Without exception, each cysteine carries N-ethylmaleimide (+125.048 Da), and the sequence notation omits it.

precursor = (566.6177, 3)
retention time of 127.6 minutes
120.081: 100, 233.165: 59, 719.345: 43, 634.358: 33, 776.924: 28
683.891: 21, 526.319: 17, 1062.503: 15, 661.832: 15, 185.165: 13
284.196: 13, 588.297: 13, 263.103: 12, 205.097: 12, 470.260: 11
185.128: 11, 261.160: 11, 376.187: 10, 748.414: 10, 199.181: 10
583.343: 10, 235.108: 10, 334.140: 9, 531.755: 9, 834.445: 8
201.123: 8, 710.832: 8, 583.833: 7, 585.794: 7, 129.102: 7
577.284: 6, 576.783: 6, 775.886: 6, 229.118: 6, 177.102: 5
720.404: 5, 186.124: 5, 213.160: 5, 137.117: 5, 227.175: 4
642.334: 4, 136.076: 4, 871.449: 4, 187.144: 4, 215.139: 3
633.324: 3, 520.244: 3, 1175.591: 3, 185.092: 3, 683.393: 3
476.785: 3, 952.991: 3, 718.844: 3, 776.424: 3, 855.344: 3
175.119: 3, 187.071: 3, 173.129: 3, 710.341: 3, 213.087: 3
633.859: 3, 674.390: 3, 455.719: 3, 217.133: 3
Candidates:
1. FIDFICNHLGEVR(+10.01) 99%
Chemical formula: C71[13C]6H114N16[15N]4O21S
Calculated mass: 1696.8271 Da
Precursor error: +2.5 ppm
Explained intensity: 59%
Cleavages seen: 11 of 12
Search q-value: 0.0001
What each peak is:
120.081: 100 (imm(F)), 233.165: 59 (a2), 719.345: 43 (y11^2), 634.358: 33 (unknown), 776.924: 28 (unknown)
683.891: 21 (unknown), 526.319: 17 (unknown), 1062.503: 15 (y8), 661.832: 15 (y10^2), 185.165: 13 (unknown)
284.196: 13 (y2), 588.297: 13 (y9^2), 263.103: 12 (int. DF), 205.097: 12 (unknown), 470.260: 11 (y4)
185.128: 11 (y1), 261.160: 11 (b2), 376.187: 10 (b3), 748.414: 10 (unknown), 199.181: 10 (unknown)
583.343: 10 (y5), 235.108: 10 (int. DF-28), 334.140: 9 (unknown), 531.755: 9 (y8^2), 834.445: 8 (y7)
201.123: 8 (int. ID-28), 710.832: 8 (y11-17^2), 583.833: 7 (unknown), 585.794: 7 (unknown), 129.102: 7 (unknown)
577.284: 6 (unknown), 576.783: 6 (unknown), 775.886: 6 (y12^2), 229.118: 6 (int. ID), 177.102: 5 (unknown)
720.404: 5 (y6), 186.124: 5 (unknown), 213.160: 5 (unknown), 137.117: 5 (unknown), 227.175: 4 (unknown)
642.334: 4 (unknown), 136.076: 4 (unknown), 871.449: 4 (unknown), 187.144: 4 (unknown), 215.139: 3 (unknown)
633.324: 3 (unknown), 520.244: 3 (unknown), 1175.591: 3 (y9), 185.092: 3 (unknown), 683.393: 3 (unknown)
476.785: 3 (unknown), 952.991: 3 (unknown), 718.844: 3 (unknown), 776.424: 3 (unknown), 855.344: 3 (unknown)
175.119: 3 (unknown), 187.071: 3 (int. GE), 173.129: 3 (unknown), 710.341: 3 (y11-18^2), 213.087: 3 (unknown)
633.859: 3 (unknown), 674.390: 3 (unknown), 455.719: 3 (unknown), 217.133: 3 (unknown)

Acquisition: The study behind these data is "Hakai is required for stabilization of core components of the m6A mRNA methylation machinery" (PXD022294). Sample species: Drosophila melanogaster. Conditions of this sample: strain: S2R+; material: cells; silac mix: Hakai knockdown (heavy) vs lacZ control knockdown (light), forward. Proteins were subjected to digestion with trypsin. Instrument and fragmentation method: Q Exactive Plus, HCD.